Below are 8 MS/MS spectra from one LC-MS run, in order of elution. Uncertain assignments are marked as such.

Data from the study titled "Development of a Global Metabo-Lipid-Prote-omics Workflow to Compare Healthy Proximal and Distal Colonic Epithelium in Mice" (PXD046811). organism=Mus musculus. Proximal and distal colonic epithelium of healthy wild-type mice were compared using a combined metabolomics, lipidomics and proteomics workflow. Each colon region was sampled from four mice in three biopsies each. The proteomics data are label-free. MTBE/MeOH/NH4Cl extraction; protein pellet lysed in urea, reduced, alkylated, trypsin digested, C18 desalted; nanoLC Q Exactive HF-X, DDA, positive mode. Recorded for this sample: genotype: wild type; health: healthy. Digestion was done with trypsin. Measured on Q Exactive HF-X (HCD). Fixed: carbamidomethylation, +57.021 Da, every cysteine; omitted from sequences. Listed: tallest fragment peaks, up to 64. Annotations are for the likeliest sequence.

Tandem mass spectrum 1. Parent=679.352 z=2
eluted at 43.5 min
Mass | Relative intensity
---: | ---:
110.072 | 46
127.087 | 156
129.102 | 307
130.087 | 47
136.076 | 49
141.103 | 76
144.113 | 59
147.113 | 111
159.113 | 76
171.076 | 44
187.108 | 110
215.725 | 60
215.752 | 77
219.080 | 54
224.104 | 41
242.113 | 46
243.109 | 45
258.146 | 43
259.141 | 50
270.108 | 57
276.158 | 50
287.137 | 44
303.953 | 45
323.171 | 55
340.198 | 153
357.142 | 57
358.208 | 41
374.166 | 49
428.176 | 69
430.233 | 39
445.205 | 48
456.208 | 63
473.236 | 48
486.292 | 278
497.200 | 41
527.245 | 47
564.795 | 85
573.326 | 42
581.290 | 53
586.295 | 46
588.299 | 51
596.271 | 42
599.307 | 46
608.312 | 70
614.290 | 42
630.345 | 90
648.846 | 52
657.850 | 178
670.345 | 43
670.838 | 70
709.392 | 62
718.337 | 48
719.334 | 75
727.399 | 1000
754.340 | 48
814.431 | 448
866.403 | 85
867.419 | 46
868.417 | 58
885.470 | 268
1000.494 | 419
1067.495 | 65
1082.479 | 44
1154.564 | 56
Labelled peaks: y1 = 147.113, y2 = 276.158, y4 = 486.292, y5 = 573.326, y6 = 630.345, y7 = 727.399, y8 = 814.431, y9 = 885.470, y10 = 1000.494, b2 = 187.108, b3 = 358.208, b4 = 473.236, y1-H2O = 129.102, y1-NH3 = 130.087, y2-H2O = 258.146, y7-H2O = 709.392, y11-NH3 = 1154.564, b3-H2O = 340.198, b4-NH3 = 456.208, b5-NH3 = 527.245, a2 = 159.113, prec-H2O(2+) = 670.345, prec-NH3(2+) = 670.838, internal-SPG-H2O = 224.104, internal-SPG = 242.113, internal-SK(+43.01) = 259.141, internal-K(+43.01)D = 287.137, internal-SK(+43.01)D = 374.166, internal-SK(+43.01)DA = 445.205, internal-PGSPLE = 581.290
Top hit: VSK(+43.01)DASPGSPLEK (prob. 65%); alternatively (+43.01)-VSKDASPGSPLEK (prob. 25%)

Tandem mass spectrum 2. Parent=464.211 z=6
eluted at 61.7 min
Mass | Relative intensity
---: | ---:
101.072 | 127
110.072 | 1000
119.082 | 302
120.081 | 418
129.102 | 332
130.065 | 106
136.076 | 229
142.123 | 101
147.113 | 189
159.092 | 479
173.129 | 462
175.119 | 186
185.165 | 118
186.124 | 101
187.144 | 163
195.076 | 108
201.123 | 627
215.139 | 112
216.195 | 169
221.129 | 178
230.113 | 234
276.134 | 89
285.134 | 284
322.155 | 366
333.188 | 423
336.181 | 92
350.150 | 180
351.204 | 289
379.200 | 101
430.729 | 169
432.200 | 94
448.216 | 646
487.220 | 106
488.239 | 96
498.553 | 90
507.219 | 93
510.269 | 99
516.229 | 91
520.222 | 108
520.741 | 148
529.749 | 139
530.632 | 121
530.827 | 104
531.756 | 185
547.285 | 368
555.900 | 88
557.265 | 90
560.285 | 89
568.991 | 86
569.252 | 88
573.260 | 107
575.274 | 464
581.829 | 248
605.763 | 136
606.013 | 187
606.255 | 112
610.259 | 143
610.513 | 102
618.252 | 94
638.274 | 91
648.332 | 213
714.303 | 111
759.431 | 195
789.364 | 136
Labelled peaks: y1 = 175.119, y3 = 333.188, y4 = 448.216, y5 = 547.285, y6 = 648.332, y10(2+) = 529.749, b2 = 215.139, y10-H2O(2+) = 520.741, a2 = 187.144, imm Q = 101.072, imm H = 110.072, imm F = 120.081, imm W = 159.092
Top hit: LTQFHFHWGNSN(+0.98)DHGSEHTVDGTR (prob. 35%); alternatively LTQFHFHWGN(+0.98)SNDHGSEHTVDGTR (prob. 25%); alternatively LTQFHFHWGNSNDHGSEHTVDGTR at M+1 (prob. 20%)

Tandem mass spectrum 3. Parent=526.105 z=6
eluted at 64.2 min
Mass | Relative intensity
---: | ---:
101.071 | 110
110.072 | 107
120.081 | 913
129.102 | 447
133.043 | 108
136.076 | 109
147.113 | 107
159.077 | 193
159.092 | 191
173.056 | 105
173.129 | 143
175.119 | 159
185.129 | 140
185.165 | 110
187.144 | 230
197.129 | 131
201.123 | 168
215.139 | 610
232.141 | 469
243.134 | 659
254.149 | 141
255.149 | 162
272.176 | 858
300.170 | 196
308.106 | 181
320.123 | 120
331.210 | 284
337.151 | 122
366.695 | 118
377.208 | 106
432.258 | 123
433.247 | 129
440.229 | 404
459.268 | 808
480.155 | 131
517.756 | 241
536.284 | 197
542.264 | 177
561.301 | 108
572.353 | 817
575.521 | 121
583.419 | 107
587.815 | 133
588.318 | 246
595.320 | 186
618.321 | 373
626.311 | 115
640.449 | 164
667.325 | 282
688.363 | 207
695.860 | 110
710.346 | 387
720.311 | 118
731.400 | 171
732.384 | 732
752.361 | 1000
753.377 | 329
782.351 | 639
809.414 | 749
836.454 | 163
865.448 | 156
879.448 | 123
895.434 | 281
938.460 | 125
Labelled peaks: y1 = 175.119, y2 = 232.141, y3 = 331.210, y4 = 459.268, y5 = 572.353, y6 = 732.384, y6(2+) = 366.695, y7 = 879.448, y7(2+) = 440.229, b2 = 159.077, internal-GDF = 320.123, internal-GDFC = 480.155, imm Q = 101.071, imm F = 120.081, imm C(cam) = 133.043
Top hit: TGRVMLGETNPADSKP(+15.99)GTIRGDFCIQVGR at M+3 (prob. 55%); alternatively TGRVM(+15.99)LGETNPADSKPGTIRGDFCIQVGR at M+3 (prob. 25%)

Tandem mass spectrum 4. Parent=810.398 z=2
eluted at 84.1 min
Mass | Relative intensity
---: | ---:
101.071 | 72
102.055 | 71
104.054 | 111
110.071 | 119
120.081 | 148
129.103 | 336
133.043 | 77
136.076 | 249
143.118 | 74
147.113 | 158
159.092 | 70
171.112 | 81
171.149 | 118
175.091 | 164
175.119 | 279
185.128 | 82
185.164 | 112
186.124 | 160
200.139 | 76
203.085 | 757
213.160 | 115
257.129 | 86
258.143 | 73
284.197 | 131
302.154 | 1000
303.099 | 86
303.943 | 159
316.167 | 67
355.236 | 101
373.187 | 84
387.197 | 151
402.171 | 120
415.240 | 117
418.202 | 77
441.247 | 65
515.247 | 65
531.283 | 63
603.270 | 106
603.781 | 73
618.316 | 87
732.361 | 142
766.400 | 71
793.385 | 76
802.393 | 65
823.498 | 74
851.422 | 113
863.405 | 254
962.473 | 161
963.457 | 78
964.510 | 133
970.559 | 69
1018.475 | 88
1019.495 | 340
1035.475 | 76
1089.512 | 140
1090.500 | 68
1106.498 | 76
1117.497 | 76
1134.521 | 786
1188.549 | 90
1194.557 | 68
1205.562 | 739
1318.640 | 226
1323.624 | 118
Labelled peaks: y1 = 175.119, y3 = 418.202, y4 = 531.283, y5 = 618.316, y6 = 732.361, y7 = 863.405, y8 = 962.473, y9 = 1019.495, y10 = 1134.521, y11 = 1205.562, y12 = 1318.640, b2 = 203.085, b3 = 302.154, b4 = 415.240, b11 = 1089.512, y10-NH3 = 1117.497, a2 = 175.091, internal-AV-CO = 143.118, internal-AV = 171.112, internal-LA = 185.128, internal-VL-CO = 185.164, internal-VL = 213.160, internal-AVL = 284.197, internal-AVLA = 355.236, imm Q = 101.071, imm M = 104.054
Top hit: MAVLAN(+0.98)GVMNSLQDR (prob. 99%)
Stretches of unproven order: M1-A2, Q13-D14

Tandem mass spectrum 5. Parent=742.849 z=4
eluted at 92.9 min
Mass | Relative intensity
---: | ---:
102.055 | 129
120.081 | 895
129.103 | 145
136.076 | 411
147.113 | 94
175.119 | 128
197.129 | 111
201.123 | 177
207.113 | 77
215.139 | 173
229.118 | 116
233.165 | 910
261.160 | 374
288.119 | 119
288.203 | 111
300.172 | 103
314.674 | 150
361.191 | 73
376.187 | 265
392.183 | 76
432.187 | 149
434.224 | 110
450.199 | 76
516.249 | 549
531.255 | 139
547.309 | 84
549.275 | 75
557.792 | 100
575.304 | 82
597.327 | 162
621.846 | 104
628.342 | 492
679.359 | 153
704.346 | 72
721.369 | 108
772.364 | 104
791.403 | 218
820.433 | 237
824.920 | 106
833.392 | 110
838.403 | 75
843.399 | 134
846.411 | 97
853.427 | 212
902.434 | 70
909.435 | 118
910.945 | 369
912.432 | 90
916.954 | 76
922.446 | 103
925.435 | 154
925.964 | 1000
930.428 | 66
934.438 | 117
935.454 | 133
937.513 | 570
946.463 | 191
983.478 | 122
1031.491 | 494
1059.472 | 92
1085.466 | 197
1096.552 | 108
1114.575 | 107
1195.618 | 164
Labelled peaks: y1 = 175.119, y2 = 288.203, y10(2+) = 621.846, y11(2+) = 679.359, y13(2+) = 824.920, y14(2+) = 853.427, y15(2+) = 910.945, y16(2+) = 946.463, y23(3+) = 909.435, y15-NH3(2+) = 902.434, b6-H2O = 772.364, b7-H2O = 843.399, b8-H2O = 930.428, b9-H2O = 1059.472, a1 = 102.055, a2 = 215.139, internal-ASE = 288.119, imm F = 120.081, imm Y = 136.076
Top hit: ELEDRFASEAN(+0.98)GYQDNIARLEEEIR (prob. 90%)
Stretches of unproven order: E1-L2, E3-E9, Y13-Q14, N16-E23

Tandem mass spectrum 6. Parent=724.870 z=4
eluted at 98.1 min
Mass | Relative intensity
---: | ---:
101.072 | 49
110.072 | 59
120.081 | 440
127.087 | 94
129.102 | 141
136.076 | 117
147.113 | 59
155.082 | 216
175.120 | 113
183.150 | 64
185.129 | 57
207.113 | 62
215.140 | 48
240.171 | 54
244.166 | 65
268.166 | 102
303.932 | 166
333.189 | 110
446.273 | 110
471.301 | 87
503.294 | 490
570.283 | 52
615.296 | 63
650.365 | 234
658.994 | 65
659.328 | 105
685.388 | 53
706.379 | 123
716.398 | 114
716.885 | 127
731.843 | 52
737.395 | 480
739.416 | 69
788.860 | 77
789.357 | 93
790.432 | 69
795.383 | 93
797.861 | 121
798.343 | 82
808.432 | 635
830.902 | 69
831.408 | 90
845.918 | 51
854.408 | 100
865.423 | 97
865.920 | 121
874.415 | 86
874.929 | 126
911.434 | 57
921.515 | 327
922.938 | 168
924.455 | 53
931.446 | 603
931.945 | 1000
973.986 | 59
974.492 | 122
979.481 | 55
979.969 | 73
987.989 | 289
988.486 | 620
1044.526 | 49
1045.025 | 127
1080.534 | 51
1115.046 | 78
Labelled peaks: y1 = 175.120, y3 = 333.189, y4 = 446.273, y5 = 503.294, y6 = 650.365, y7 = 737.395, y8 = 808.432, y9 = 921.515, b2 = 155.082, b3 = 268.166, b15(2+) = 795.383, b16(2+) = 830.902, b17(2+) = 874.415, b18(2+) = 931.945, b19(2+) = 988.486, b19(3+) = 659.328, b20(2+) = 1045.025, b21(2+) = 1080.534, y8-H2O = 790.432, y17-H2O(2+) = 874.929, b17-H2O(2+) = 865.423, b17-NH3(2+) = 865.920, b18-H2O(2+) = 922.938, b19-H2O(2+) = 979.481, b19-NH3(2+) = 979.969, b22-H2O(2+) = 1115.046, a2 = 127.087, a3 = 240.171, internal-LA = 185.129, imm Q = 101.072, imm H = 110.072, imm F = 120.081, b16(2+) M+1 = 831.408
Top hit: GPLPLSSQHRGDTDQASN(+0.98)ILASFGLSAR (prob. 70%); alternatively GPLPLSSQHRGDTDQASNILASFGLSAR at M+1 (prob. 10%)

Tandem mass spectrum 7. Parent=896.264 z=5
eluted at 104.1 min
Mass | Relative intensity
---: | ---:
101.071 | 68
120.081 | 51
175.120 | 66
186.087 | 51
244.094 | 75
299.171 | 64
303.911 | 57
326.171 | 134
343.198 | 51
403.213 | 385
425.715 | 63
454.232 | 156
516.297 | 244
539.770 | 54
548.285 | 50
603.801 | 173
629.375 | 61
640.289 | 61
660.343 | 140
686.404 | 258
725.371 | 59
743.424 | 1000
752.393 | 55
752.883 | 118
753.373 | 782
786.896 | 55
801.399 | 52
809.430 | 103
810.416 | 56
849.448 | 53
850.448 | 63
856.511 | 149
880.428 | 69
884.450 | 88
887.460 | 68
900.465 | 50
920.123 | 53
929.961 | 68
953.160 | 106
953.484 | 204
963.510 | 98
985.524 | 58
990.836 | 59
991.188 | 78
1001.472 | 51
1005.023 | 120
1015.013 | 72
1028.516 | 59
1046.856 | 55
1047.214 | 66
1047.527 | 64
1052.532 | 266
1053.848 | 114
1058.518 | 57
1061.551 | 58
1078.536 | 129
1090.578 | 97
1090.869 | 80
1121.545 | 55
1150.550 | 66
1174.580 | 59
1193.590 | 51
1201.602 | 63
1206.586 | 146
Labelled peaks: y1 = 175.120, y3 = 403.213, y4 = 516.297, y5 = 629.375, y6 = 686.404, y7 = 743.424, y8 = 856.511, y15(2+) = 880.428, y16(2+) = 929.961, y18(2+) = 1015.013, y24(3+) = 920.123, y25(3+) = 953.160, y26(3+) = 990.836, y28(3+) = 1052.532, b6 = 640.289, b7 = 753.373, b8(2+) = 425.715, b9 = 963.510, b10 = 1078.536, b10(2+) = 539.770, b11 = 1206.586, b11(2+) = 603.801, b12(2+) = 660.343, b14(2+) = 752.883, b15(2+) = 809.430, b16-NH3(2+) = 850.448, internal-GQ = 186.087, internal-DQ = 244.094, internal-QLG = 299.171, internal-PLD = 326.171, internal-PLDQ = 454.232, imm Q = 101.071
Top hit: AVMHSNIPLDQLGQIVVCNKEVGLVCKNEDQEIGGIIPMR at M+3 (prob. 90%); alternatively AVMHSNIPLDQLGQIVVCN(+0.98)KEVGLVCKNEDQEIGGIIPMR at M+2 (prob. 10%)
Stretches of unproven order: A1-N6, G13-Q14, V17-V22, G23-L24, C26-E32, P38-M39

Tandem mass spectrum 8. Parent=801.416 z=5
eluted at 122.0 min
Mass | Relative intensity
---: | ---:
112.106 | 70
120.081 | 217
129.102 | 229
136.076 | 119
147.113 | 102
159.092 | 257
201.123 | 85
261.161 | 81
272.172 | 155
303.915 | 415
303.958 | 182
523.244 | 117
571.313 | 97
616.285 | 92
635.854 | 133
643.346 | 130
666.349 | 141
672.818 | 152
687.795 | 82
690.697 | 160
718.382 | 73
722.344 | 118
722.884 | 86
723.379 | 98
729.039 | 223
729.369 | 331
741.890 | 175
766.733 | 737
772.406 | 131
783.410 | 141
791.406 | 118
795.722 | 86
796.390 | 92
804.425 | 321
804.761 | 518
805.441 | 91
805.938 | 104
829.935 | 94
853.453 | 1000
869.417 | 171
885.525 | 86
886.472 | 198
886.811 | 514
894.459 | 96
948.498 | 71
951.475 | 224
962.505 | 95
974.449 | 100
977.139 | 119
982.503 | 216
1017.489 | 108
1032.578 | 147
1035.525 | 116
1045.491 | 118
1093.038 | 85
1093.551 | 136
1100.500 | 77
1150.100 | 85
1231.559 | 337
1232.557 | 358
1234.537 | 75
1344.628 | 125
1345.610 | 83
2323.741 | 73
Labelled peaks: y11(2+) = 635.854, y13(2+) = 741.890, y14(2+) = 805.938, y17(2+) = 948.498, y19(2+) = 1035.525, y19(3+) = 690.697, y20(2+) = 1093.038, y20(3+) = 729.039, y21(3+) = 766.733, y22(3+) = 804.425, y23(3+) = 853.453, y24(3+) = 886.472, y26(3+) = 962.505, b6 = 643.346, b9 = 974.449, b10 = 1045.491, b12 = 1231.559, b13 = 1344.628, a10 = 1017.489, internal-FL = 261.161, imm F = 120.081, imm Y = 136.076, y20(3+) M+1 = 729.369, y22(3+) M+1 = 804.761, y24(3+) M+1 = 886.811, b12 M+1 = 1232.557
Top hit: YPPSVVESDAADIVFLIDSSDAVKPDGIAHIRDFVSR at M+2 (prob. 90%)
Stretches of unproven order: Y1-V6, E7-D9, D21-V23, P25-D26, G27-R37